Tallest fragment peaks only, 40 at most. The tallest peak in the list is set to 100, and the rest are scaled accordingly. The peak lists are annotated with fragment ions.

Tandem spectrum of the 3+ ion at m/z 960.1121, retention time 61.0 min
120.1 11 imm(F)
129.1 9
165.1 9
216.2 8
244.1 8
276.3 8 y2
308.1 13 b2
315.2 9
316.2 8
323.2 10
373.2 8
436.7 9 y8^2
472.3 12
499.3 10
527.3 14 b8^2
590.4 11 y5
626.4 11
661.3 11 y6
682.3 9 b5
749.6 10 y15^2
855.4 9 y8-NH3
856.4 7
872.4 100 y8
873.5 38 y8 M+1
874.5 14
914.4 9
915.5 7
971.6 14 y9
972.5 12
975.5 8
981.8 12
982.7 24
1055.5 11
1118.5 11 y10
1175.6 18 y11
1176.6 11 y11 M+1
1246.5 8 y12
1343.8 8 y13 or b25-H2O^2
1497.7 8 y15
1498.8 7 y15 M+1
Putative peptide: FC(cam)VC(cam)DKGWLNTPGPAGFVPNAGPC(cam)TR
Confidence: 0.98
Formula: C126H188N36O36S3
Calculated monoisotopic mass: 2877.3149 Da
Bond coverage: 12 of 25
Species: Exaiptasia diaphana
Observed mass: 2877.314 Da
Stretches of unproven order: F1-C2, V3-D5, K6-W8, L9-T11, P12-P14, P19-N20, G22-C24, T25-R26

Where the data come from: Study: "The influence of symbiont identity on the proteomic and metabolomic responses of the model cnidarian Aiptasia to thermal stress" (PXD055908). Organism(s): Exaiptasia diaphana. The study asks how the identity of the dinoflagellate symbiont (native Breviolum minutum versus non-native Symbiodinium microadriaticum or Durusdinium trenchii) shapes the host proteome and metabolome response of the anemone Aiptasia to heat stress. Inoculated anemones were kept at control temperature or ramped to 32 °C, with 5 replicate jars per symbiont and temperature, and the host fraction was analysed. Experimental condition: material: host tissue fraction (symbionts removed). The proteins were cleaved with trypsin. The fragmentation method was HCD, and the measurements were made on Orbitrap Fusion Lumos. The fragment scans are low resolution (about ±0.5 m/z).